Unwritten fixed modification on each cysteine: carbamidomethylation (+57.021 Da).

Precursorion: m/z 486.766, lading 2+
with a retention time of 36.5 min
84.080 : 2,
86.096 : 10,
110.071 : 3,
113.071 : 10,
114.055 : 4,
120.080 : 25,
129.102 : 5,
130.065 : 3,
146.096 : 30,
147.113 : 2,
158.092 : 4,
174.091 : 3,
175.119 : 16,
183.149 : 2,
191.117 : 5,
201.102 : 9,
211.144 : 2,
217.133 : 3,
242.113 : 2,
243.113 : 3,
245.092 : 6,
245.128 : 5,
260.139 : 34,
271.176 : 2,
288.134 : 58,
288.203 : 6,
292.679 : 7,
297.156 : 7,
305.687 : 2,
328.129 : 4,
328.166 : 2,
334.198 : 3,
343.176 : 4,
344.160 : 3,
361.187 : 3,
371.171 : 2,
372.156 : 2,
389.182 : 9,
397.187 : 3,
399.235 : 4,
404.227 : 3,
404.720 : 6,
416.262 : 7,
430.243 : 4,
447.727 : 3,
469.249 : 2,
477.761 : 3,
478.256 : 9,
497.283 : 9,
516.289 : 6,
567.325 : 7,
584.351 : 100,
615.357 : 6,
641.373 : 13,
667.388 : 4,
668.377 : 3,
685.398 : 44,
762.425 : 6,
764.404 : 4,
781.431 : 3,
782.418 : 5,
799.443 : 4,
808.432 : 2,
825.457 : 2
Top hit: [Delta:H(2)C(2)]-FNTPAQLR (confidence 0.75)
Observed mass: 971.517 Da
Peak annotations: y5 584.35, b2 288.13, y6 685.40, a2 260.14, a1 146.10, Imm-F 120.08, y1 175.12, Imm-L/I 86.10, precursor-NH3^2+ 478.26, b3 389.18, internal-PAQ 297.16, y5^2+ 292.68, y3 416.26, y5-NH3 567.33, y2 288.20, y7-NH3 782.42, y6-H2O 667.39, y7 799.44, y3-NH3 399.24, y1-NH3 158.09, b1 174.09, precursor-H2O^2+ 477.76, a3 361.19, y6-NH3 668.38, y7-H2O 781.43, y6-H2O^2+ 334.20, b3-NH3 372.16, y2-NH3 271.18, b3-H2O 371.17

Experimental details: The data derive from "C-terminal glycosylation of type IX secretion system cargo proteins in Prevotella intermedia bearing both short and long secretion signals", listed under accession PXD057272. organism=Prevotella intermedia ATCC 25611 = DSM 20706. Experimental condition: strain: ATCC 25611; medium: brain-heart infusion and tryptic soy broth with hemin, vitamin K and cysteine; time: 24 h growth. The proteins underwent trypsin digestion. What were the spectra measured on? Orbitrap Fusion Lumos.